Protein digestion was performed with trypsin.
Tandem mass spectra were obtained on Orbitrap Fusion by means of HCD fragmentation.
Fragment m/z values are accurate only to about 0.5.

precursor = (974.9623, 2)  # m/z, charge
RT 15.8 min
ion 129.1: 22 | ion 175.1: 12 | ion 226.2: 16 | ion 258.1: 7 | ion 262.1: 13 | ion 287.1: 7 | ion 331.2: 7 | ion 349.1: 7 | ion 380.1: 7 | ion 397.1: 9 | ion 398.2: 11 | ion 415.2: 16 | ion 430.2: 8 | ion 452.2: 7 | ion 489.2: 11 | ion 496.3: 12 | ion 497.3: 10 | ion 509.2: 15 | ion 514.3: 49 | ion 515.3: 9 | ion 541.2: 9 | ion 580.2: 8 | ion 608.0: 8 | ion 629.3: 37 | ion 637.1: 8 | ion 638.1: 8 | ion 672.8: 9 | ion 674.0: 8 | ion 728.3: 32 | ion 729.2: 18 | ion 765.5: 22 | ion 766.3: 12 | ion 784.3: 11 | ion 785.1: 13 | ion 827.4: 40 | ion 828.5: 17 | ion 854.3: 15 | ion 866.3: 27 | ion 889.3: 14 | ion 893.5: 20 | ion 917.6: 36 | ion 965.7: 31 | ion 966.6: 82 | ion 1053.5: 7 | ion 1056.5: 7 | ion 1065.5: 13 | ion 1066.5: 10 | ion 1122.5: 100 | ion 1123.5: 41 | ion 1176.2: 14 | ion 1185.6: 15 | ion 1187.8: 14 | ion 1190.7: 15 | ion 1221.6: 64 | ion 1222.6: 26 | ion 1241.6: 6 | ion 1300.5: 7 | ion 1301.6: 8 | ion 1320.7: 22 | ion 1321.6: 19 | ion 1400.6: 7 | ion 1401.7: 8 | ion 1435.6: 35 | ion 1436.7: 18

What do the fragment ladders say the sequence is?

The 2+ precursor ion, m/z 974.9623, has neutral mass 1947.910 Da.

Beginning at water plus a proton (19.018), read the y ions from the C-terminus:
y1 175.1: +156.1 = R
y2 262.1: +87.0 = S
y4 452.2: +190.1 = a gap that fits C + S (order open)
y5 509.2: +57.0 = G
y6 580.2: +71.0 = A
y8 765.5: +185.3 = a gap that fits A + N, or G + K/Q (order open)
y9 893.5: +128.0 = K/Q
y11 1065.5: +172.0 = a gap that fits A + T, or D + G (order open)
y12 1122.5: +57.0 = G
y13 1221.6: +99.1 = V
y14 1320.7: +99.1 = V
y15 1435.6: +114.9 = D
The whole peptide (MH+) lies 513.3 above the last y ion, matching a gap, left open

b series, reading in from the N-terminus, initial value a proton (1.007):
b(n) 287.1: +286.1 = a gap, left open
b(n) 415.2: +128.1 = K/Q
b(n) 514.3: +99.1 = V
b(n) 629.3: +115.0 = D
b(n) 728.3: +99.0 = V
b(n) 827.4: +99.1 = V
b(n) 1056.5: +229.1 = a gap that fits D + N, or K/Q + T (order open)
b(n) 1241.6: +185.1 = a gap that fits A + N, or G + K/Q (order open)

Given the precursor mass, the b ion at 1241.6 and the y ion at 765.5 break bonds that are 57.2 apart: G
Given the precursor mass, the b ion at 1241.6 and the y ion at 580.2 break bonds that are 128.1 apart: K/Q

These steps get as far as [gap 286.1](K/Q)VDVVG[gap 172.0](K/Q)G(K/Q)AG[gap 190.1]SR, leaving the gaps open.

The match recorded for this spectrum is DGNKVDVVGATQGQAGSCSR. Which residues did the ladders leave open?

- DGN: calculated 286.091, observed 286.1
- AT: calculated 172.085, observed 172.0
- SC: calculated 190.041, observed 190.1
Calculated mass 1947.907 Da; observed 1947.910 Da.

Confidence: firm
Ion assignments: 175.1 y1; 262.1 y2; 287.1 b3; 397.1 b4-H2O; 398.2 b4-NH3; 415.2 b4; 452.2 y4; 496.3 b5-H2O; 509.2 y5; 514.3 b5; 515.3 b5 iso1; 580.2 y6; 629.3 b6; 728.3 b7; 729.2 b7 iso1; 765.5 y8; 766.3 y8 iso1; 827.4 b8; 828.5 b8 iso1; 889.3 y18^2+; 893.5 y9; 917.6 y19^2+; 965.7 parent-H2O^2+; 1056.5 b11; 1065.5 y11; 1066.5 y11 iso1; 1122.5 y12; 1123.5 y12 iso1; 1221.6 y13; 1222.6 y13 iso1; 1241.6 b13; 1320.7 y14; 1321.6 y14 iso1; 1435.6 y15; 1436.7 y15 iso1